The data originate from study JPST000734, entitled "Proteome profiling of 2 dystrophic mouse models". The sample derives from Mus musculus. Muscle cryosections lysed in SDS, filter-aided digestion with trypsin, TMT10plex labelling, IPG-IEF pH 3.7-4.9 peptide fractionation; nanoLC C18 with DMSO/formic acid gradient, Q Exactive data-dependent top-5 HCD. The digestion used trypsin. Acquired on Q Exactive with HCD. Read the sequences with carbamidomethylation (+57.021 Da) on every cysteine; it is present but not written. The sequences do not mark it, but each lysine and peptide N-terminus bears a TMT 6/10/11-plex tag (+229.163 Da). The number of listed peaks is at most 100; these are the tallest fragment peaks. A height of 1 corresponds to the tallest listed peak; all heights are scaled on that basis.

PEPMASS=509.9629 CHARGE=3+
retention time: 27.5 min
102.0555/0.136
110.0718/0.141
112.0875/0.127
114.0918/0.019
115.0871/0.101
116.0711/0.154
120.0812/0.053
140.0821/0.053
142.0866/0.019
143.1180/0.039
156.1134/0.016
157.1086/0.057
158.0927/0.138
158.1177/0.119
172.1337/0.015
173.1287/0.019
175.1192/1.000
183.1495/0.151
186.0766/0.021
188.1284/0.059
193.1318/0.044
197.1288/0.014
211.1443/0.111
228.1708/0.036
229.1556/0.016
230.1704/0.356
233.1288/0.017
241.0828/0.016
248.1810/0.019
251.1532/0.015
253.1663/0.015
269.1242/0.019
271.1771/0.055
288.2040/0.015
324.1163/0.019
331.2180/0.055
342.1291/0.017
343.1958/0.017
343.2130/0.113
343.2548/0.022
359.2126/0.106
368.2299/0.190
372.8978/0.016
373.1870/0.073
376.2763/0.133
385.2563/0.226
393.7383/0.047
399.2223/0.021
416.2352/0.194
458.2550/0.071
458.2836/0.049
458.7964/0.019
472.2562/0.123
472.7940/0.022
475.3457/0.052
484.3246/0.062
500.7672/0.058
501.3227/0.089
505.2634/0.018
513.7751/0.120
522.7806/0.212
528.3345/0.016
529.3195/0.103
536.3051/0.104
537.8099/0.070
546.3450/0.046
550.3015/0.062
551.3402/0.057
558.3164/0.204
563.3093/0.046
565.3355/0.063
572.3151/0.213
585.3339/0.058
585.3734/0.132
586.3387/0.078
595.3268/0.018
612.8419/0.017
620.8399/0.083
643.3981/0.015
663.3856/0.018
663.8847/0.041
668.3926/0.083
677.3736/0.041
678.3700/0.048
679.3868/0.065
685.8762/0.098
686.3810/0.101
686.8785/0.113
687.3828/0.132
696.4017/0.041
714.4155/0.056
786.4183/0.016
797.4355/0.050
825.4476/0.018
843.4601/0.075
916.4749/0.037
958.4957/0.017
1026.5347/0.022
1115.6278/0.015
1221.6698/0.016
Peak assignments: immonium E (102.0555); immonium R-NH3 (112.0875); y1-H2O (157.1086); y1-NH3 (158.0927); y1 (175.1192); internal-PL-CO (183.1495); y3(2+) (193.1318); internal-VP (197.1288); internal-PL (211.1443); tag ion (230.1704); y2-NH3 (271.1771); y2 (288.2040); a1 (331.2180); b4(2+) (343.2130); b1 (359.2126); y3-NH3 (368.2299); y3 (385.2563); b5-NH3(2+) (399.2223); b2 (416.2352); b6(2+) (472.2562); y4 (484.3246); a3 (501.3227); b7-H2O(2+) (513.7751); b7(2+) (522.7806); b3 (529.3195); b8-H2O(2+) (563.3093); b8(2+) (572.3151); y10(2+) (585.3339); y5 (585.3734); b9(2+) (620.8399); b4-NH3 (668.3926); y6-H2O (696.4017); y6 (714.4155); b5-NH3 (797.4355); y7-H2O (825.4476); y7 (843.4601); b7-H2O (1026.5347)
Candidates:
  EGIREETVPLR, probability 99%
Mods: only the fixed ones
Formula: C63[13C]4H115N18[15N]O21
Calculated mass: 1526.8619 Da
Precursor error: +3.2 ppm
Cleavages seen: 10 of 10
Order not fixed by the main ion series: none